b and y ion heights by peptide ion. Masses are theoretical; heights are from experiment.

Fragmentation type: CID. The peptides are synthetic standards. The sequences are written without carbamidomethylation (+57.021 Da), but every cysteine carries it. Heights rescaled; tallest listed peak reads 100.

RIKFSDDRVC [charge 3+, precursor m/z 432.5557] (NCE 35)
135.60 7 b2²⁺
179.05 50 y1
199.65 4 b3²⁺
217.61 3 y3²⁺
270.19 15 b2
273.18 66 b4²⁺
275.13 2 y4²⁺
278.12 12 y2
316.70 18 b5²⁺
332.64 3 y5²⁺
374.21 57 b6²⁺
376.16 9 y6²⁺
398.29 91 b3
449.69 8 y7²⁺
509.78 100 b8²⁺
513.74 7 y8²⁺
545.36 77 b4
549.24 92 y4
559.31 92 b9²⁺
570.28 8 y9²⁺
632.39 5 b5
664.27 64 y5
747.41 6 b6
751.30 64 y6
862.44 4 b7
898.37 8 y7

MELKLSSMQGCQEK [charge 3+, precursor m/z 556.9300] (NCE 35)
261.09 19 b2
276.16 2 y2
311.14 2 y5²⁺
351.70 1 b6²⁺
374.17 4 b3
375.17 10 y6²⁺
395.21 1 b7²⁺
404.21 2 y3
440.69 7 y7²⁺
460.73 8 b8²⁺
484.20 5 y8²⁺
502.27 3 b4
524.76 14 b9²⁺
527.72 2 y9²⁺
564.24 4 y4
584.26 4 y10²⁺
615.35 2 b5
621.27 50 y5
648.31 13 y11²⁺
697.32 6 b12²⁺
702.39 5 b6
704.85 100 y12²⁺
749.32 29 y6
761.84 10 b13²⁺
769.37 54 y13²⁺
789.42 10 b7
880.37 2 y7
920.46 9 b8
967.40 2 y8

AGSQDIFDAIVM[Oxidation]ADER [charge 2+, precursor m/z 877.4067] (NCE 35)
304.16 12 y2
344.16 1 b4
419.19 7 y3
459.18 6 b5
460.73 1 y8²⁺
490.23 15 y4
572.27 14 b6
637.26 52 y5
719.34 12 b7
736.33 94 y6
769.86 3 y13²⁺
813.38 3 y14²⁺
834.36 18 b8
841.89 1 y15²⁺
849.41 43 y7
905.40 14 b9
920.45 30 y8
1018.48 37 b10
1035.48 50 y9
1117.55 22 b11
1182.55 100 y10
1264.59 11 b12
1295.63 14 y11
1335.62 7 b13
1410.66 10 y12
1450.65 11 b14
1579.69 2 b15